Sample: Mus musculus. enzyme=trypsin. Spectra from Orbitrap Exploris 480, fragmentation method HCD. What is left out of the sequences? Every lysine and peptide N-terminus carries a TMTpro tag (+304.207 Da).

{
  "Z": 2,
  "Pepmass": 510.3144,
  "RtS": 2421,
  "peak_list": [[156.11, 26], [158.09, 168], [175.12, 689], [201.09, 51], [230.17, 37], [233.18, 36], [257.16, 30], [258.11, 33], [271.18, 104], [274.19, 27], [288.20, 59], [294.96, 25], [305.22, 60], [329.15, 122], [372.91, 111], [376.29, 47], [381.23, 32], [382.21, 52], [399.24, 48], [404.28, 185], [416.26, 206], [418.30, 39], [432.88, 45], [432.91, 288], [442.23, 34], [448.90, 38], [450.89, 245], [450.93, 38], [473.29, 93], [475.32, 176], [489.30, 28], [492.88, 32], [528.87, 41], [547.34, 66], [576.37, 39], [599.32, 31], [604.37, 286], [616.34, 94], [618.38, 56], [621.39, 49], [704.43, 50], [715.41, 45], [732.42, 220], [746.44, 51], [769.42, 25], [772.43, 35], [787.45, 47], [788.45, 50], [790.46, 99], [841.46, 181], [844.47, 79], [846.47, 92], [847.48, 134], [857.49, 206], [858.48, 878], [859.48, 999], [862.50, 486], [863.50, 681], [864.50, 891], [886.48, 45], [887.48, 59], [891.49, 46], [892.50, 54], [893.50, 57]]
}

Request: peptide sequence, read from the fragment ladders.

At charge 2+, a precursor m/z of 510.3144 gives a neutral mass of 1018.614 Da.

y series from the C-terminal end, starting value H2O + H+ (19.018):
y1 175.12: +156.10 = R
y2 274.19: +99.07 = V
y4 416.26: +142.07 = perhaps A + A
Remaining mass between the last y ion and MH+: 603.36 = a mass that would fit L/I + W, after taking off the terminal +304.21

Starting from a proton (1.007), the b series reads from the N-terminus:
b1 418.30: +417.29 = L/I with the terminal +304.21
b2 475.32: +57.02 = G
b3 604.37: +129.05 = E
b5 746.44: +142.07 = perhaps A + A
From the last b ion up to MH+ less water: 255.17 = a mass that would fit R + V

Sequence with mass gaps: LGE[142.07 Da]VR. Read L as L or I.

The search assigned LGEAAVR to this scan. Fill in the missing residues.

AA accounts for the 142.07 gap (calc. 142.074).
Total: 1018.610 Da calculated, 1018.614 Da from the precursor.

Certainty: 0.90
Assignments:
y1-NH3+: 158.09
y1+: 175.12
y2-NH3+: 257.16
y2+: 274.19
tag ion: 305.22
y4-NH3+: 399.24
y4+: 416.26
b1+: 418.30
b2+: 475.32
a3+: 576.37
b3+: 604.37
b5+: 746.44